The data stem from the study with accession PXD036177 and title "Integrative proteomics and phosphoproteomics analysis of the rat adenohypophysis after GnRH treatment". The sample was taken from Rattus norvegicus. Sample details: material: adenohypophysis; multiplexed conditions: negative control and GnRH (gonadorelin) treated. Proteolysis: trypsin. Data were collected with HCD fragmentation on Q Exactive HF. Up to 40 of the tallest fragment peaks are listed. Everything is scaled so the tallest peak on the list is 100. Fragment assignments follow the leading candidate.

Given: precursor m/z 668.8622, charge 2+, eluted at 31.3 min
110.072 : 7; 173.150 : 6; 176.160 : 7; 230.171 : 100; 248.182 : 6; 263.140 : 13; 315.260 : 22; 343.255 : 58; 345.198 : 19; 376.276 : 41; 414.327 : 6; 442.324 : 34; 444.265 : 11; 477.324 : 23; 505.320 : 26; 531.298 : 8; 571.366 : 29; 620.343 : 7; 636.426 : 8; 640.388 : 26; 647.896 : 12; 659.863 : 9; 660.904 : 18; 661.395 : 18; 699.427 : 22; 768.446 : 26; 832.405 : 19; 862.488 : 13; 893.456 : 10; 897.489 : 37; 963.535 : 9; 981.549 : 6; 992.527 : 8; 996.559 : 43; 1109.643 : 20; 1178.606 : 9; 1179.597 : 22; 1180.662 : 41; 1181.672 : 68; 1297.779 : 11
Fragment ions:
cleaved tag 230.171
b1 345.198
y1 376.276
b2 444.265
y2 505.320
b3 531.298
y3 620.343
p-H2O²⁺ 659.863
b5 832.405
y5 893.456
y6 992.527
Proposed peptide: (+229.16)-DVSWDEK(+229.16)
How sure: 99%
Modified residues: a TMT 6/10/11-plex tag on the N-terminus and a TMT 6/10/11-plex tag on K7 | Formula: C54[13C]8H95N11[15N]2O19 | Precursor mass error: +1.7 ppm | Matched intensity: 29% | Cleavages seen: 6 of 6 | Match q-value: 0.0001 | From protein: G protein-regulated inducer of neurite outgrowth 1 (Gprin1, A0A8I6AJM0) | Position in protein: 818-824 | Species: Rattus norvegicus